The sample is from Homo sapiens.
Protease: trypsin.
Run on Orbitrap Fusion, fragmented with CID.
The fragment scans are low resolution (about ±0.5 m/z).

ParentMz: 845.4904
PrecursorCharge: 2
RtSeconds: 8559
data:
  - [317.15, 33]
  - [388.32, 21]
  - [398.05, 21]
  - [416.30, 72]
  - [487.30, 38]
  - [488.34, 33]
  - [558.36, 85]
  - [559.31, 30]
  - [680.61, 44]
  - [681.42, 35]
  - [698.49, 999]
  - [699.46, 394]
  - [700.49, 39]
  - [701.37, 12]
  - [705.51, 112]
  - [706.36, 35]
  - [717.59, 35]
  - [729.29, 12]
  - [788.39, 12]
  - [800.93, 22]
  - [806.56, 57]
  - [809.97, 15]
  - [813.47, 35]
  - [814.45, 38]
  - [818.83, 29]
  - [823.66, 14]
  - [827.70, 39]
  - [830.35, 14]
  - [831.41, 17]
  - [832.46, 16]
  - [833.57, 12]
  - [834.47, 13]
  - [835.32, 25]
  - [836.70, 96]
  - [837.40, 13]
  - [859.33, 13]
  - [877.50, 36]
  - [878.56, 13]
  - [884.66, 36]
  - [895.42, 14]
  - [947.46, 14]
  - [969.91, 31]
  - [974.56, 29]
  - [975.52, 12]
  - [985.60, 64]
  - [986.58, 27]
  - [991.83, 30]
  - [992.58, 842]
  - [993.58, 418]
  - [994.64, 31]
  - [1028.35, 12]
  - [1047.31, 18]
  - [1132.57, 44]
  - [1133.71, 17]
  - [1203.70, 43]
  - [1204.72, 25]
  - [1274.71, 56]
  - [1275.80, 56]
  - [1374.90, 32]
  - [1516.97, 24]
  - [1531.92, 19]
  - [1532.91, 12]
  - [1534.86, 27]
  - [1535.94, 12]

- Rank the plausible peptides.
  (+229.16)-SVAAFTADPLSLLR
Match confidence: confident, 99%

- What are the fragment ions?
  b1 317.15 | a2 388.32 | b2 416.30 | b3 487.30 | y4 488.34 | b4 558.36 | b4 isotope 559.31 | y6-H2O 680.61 | y6 698.49 | y6 isotope 699.46 | b5 705.51 | b5 isotope 706.36 | b6 806.56 | y7 813.47 | precursor-H2O^2+ 836.70 | b7 877.50 | b7 isotope 878.56 | y8 884.66 | b8-H2O 974.56 | b8-H2O isotope 975.52 | y9 985.60 | y9 isotope 986.58 | b8 992.58 | b8 isotope 993.58 | y10 1132.57 | y10 isotope 1133.71 | y11 1203.70 | y11 isotope 1204.72 | y12 1274.71 | y12 isotope 1275.80 | a12 1374.90